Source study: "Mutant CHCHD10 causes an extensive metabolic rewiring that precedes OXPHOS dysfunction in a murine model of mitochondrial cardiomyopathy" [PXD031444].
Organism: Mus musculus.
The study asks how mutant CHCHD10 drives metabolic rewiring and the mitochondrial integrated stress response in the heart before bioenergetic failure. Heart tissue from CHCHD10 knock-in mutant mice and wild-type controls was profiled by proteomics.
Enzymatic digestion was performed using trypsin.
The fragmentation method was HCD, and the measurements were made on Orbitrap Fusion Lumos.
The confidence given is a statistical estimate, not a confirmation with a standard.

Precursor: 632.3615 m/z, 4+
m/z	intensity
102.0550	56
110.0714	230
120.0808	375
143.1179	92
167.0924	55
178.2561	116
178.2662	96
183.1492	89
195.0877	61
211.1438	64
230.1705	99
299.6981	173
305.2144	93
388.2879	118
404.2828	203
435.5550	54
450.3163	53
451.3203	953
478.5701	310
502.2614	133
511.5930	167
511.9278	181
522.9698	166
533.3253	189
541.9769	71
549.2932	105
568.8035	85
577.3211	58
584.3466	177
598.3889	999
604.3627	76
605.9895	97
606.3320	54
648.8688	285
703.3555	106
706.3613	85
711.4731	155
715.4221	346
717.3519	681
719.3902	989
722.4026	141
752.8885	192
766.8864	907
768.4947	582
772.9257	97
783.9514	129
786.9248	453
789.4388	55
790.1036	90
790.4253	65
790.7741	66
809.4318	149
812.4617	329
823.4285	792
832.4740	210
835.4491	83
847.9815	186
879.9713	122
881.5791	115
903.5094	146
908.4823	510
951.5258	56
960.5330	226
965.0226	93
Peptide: [+304.2071]-VEADLAGHGQEVLIGLFK[+304.2071] with a sodium ion in place of a proton (+21.982 Da); the site is not settled
Match confidence: 0.90
Organism: Mus musculus
Peak annotations:
| m/z | ion |
|---|---|
| 102.0550 | imm(E) |
| 110.0714 | imm(H) |
| 120.0808 | imm(F) |
| 167.0924 | GH-CO internal |
| 195.0877 | GH internal |
| 299.6981 | y(2)++ |
| 305.2144 | tag ion |
| 404.2828 | b(1)+ |
| 451.3203 | y(1)+ |
| 522.9698 | y(11)+++ |
| 533.3253 | b(2)+ |
| 541.9769 | y(12)+++ |
| 568.8035 | b(9)-H2O++ |
| 598.3889 | y(2)+ |
| 604.3627 | b(3)+ |
| 711.4731 | y(3)+ |
| 715.4221 | y(10)++ |
| 717.3519 | b(11)++ |
| 719.3902 | b(4)+ |
| 766.8864 | b(12)++ |
| 768.4947 | y(4)+ |
| 783.9514 | y(11)++ |
| 812.4617 | y(12)++ |
| 823.4285 | b(13)++ |
| 832.4740 | b(5)+ |
| 847.9815 | y(13)++ |
| 879.9713 | b(14)++ |
| 881.5791 | y(5)+ |
| 903.5094 | b(6)+ |
| 908.4823 | b(15)++ |
| 960.5330 | b(7)+ |
| 965.0226 | b(16)++ |